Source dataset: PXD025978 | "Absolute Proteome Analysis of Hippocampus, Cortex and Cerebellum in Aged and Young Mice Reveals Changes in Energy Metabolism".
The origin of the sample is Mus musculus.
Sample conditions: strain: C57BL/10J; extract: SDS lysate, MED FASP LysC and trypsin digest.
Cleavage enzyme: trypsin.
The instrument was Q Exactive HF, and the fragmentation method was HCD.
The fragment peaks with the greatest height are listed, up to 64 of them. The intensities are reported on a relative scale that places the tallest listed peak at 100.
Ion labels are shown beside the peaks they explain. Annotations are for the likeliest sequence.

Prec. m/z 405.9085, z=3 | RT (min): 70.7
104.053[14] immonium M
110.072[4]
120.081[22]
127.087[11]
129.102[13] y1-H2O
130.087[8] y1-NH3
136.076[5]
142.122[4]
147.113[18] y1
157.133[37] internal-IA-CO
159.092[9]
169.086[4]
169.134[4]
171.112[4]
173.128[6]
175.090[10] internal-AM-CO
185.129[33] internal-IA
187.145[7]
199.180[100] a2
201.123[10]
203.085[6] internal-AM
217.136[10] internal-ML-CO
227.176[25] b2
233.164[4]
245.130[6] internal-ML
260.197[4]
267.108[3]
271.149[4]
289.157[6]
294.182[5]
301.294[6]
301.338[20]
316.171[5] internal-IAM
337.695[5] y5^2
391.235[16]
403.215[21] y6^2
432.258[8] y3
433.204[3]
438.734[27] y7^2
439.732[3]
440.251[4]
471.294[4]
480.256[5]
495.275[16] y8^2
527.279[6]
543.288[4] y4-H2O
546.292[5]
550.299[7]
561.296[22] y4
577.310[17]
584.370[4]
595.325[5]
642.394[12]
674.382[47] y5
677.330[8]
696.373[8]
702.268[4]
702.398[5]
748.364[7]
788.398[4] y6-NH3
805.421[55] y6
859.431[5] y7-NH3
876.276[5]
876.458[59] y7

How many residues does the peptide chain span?
It has 10 residues.

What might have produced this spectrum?
LIIAMLEREK
Reliability: 99%
Competing matches: nothing close